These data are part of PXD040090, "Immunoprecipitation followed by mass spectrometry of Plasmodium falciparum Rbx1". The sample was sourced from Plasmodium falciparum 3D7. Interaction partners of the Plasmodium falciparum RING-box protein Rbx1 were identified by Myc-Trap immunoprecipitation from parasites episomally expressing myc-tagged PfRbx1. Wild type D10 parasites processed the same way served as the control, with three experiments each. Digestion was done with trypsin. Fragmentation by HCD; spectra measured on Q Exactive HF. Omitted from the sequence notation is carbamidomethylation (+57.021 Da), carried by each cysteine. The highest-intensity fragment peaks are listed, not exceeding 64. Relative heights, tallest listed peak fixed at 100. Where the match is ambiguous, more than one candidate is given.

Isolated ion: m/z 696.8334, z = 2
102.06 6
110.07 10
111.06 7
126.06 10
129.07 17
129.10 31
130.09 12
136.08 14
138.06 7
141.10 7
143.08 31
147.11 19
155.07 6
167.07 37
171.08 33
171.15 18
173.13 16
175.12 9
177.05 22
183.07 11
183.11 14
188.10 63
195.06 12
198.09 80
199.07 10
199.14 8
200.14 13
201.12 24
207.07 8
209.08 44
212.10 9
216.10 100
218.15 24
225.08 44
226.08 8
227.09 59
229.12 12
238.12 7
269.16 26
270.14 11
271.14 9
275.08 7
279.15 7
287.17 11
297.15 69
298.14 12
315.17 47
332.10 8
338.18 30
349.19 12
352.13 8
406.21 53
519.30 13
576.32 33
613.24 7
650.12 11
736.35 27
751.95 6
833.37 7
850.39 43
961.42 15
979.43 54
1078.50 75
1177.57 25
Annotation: {"216.10": "b2", "198.09": "b2-H2O", "1078.50": "y10", "297.15": "b3-H2O", "188.10": "a2", "979.43": "y9", "406.21": "y4", "315.17": "b3", "850.39": "y8", "576.32": "y6", "129.10": "y1-H2O", "736.35": "y7", "1177.57": "y11", "218.15": "y2", "201.12": "y2-NH3", "147.11": "y1", "171.15": "internal-VV-CO", "961.42": "y9-H2O", "519.30": "y5", "200.14": "y2-H2O", "229.12": "internal-VE", "349.19": "y3", "130.09": "y1-NH3", "298.14": "b3-NH3", "287.17": "a3", "199.07": "b2-NH3", "199.14": "internal-VV", "332.10": "internal-NCG", "833.37": "y8-NH3", "275.08": "internal-NC", "102.06": "Imm-E"}
Proposed peptides:
  NTVVENCGLGMAK, probability 0.99
Mods: only the fixed ones
Chemical formula: C56H97N17O20S2
Calculated monoisotopic mass: 1391.6537 Da
Explained intensity: 63%
Cleavages seen: 11 of 12
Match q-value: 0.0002
Protein: Chloroquine resistance transporter (CRT, Q8IBZ9)
Position in protein: 295-307
Species: Plasmodium falciparum
Measured neutral mass: 1391.652 Da